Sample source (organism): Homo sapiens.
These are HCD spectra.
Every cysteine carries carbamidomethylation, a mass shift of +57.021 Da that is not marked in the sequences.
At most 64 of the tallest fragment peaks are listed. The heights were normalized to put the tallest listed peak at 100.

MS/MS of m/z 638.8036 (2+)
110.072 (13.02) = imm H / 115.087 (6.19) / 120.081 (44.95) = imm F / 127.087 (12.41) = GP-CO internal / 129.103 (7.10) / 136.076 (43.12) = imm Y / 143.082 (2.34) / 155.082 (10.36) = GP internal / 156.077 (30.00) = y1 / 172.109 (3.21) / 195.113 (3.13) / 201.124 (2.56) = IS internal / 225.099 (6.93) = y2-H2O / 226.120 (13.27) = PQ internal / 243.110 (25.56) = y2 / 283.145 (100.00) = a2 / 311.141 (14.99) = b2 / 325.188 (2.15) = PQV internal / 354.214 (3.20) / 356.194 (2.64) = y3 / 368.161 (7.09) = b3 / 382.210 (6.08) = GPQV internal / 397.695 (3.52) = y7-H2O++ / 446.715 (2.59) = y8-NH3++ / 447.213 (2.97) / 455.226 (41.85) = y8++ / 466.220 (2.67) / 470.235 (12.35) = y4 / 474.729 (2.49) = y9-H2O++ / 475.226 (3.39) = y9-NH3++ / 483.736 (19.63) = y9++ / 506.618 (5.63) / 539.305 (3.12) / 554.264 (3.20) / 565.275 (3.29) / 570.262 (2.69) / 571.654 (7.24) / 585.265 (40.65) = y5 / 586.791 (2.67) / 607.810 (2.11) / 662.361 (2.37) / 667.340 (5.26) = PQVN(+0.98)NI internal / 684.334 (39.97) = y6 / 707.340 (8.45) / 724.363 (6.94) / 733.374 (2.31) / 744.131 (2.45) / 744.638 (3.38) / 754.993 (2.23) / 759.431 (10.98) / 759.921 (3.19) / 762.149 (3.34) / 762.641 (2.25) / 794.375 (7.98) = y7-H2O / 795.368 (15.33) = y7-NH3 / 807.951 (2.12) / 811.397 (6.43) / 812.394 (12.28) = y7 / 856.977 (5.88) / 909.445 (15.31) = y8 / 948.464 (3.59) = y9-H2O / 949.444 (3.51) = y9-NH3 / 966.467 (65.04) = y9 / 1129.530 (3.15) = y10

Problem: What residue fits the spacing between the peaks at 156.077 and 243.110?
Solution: Gap 87.033: serine (S), residue mass 87.032.

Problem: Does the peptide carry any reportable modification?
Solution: Yes (deamidation on N7).

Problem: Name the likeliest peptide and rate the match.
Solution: FYGPQVN(+0.98)NISH, probability 0.95

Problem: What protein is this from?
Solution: Actin nucleation-promoting factor WASL (WASL, O00401), residues 174 to 184.